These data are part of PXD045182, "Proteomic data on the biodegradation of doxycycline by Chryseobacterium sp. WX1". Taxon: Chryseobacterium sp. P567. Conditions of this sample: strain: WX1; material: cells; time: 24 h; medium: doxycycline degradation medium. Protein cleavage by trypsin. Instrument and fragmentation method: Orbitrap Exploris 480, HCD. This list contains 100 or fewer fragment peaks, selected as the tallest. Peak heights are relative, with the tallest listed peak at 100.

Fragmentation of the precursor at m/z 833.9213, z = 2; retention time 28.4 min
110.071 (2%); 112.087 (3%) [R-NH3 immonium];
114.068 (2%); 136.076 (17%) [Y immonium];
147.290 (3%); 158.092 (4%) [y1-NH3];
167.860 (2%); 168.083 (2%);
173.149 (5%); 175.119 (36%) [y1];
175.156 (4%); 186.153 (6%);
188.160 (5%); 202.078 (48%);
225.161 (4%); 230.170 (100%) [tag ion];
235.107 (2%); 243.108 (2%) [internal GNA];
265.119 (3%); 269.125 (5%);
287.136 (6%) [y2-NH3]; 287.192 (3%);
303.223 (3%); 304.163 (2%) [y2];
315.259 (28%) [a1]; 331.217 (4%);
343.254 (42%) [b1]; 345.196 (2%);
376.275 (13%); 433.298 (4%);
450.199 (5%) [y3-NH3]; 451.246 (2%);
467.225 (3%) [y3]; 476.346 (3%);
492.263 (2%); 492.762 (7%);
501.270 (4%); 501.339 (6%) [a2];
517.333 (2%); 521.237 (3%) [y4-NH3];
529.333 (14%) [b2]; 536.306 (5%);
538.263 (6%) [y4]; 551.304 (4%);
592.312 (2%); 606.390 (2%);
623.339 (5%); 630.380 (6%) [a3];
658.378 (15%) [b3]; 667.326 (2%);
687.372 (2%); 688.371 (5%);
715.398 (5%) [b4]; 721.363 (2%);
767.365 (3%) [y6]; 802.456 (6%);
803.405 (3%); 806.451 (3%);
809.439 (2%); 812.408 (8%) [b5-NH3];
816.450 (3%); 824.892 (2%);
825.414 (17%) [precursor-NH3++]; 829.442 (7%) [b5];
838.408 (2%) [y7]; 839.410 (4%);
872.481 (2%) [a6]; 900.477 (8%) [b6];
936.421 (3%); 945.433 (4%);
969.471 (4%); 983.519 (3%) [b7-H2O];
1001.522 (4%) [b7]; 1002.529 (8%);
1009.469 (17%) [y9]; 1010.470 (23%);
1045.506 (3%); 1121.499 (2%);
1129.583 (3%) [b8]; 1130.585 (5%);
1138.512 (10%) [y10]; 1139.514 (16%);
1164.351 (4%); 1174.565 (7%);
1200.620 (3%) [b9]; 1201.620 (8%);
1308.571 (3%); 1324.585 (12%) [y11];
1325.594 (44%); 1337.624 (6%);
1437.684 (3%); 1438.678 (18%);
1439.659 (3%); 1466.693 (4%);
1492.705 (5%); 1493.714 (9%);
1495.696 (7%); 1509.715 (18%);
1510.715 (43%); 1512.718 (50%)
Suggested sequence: [TMT6plex]-LWEGNATQAYER [99%]
Molecular formula: C71[13C]4H112N19[15N]O23 | Explained intensity: 45% | Cleavages seen: 11 of 11 | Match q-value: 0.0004 | Residues the ladder does not order: none